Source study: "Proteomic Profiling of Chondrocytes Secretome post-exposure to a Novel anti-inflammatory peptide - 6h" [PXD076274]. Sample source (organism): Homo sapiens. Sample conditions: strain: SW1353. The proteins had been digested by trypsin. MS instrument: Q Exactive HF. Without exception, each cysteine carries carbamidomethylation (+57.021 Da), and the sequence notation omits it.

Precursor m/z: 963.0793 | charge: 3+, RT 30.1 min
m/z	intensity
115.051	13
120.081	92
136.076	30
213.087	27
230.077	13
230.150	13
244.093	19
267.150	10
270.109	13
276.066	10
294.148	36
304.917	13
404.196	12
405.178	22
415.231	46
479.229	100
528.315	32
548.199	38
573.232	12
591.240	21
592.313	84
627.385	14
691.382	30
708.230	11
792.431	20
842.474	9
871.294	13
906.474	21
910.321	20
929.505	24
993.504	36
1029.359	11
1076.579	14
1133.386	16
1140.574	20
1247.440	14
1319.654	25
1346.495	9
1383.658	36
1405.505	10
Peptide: ASPDGYDCYFDNVGGEFSNTVIGQM[+15.9949]K
P(correct): 90%
Modifications: oxidation on M25 | Monoisotopic mass: 2886.2113 Da | Precursor mass error: +1.7 ppm | Bond coverage: 12 of 25 | Protein: Prostaglandin reductase 1 (PTGR1, Q14914) | Location: 206-231 | Species: Homo sapiens | Measured neutral mass: 2886.216 Da
Explained peaks:
y2 294.148
y4 479.229
y5 592.313
y6 691.382
y7 792.431
y8 906.474
y9 993.504
y10 1140.574
y13 1383.658
b6 591.240
b9 1029.359
b12 1405.505
y2-64 230.150
y3-18 404.196
y3-17 405.178
y4-64 415.231
y5-64 528.315
y6-64 627.385
y8-64 842.474
y9-64 929.505
y10-64 1076.579
y13-64 1319.654
b6-18 573.232
int(GG) 115.051
int(PD) 213.087
int(DN) 230.077
int(GGE) 244.093
int(PDG) 270.109
int(DC) 276.066
int(PDGYD) 548.199
int(PDGYDC) 708.230
Imm-F 120.081
Imm-Y 136.076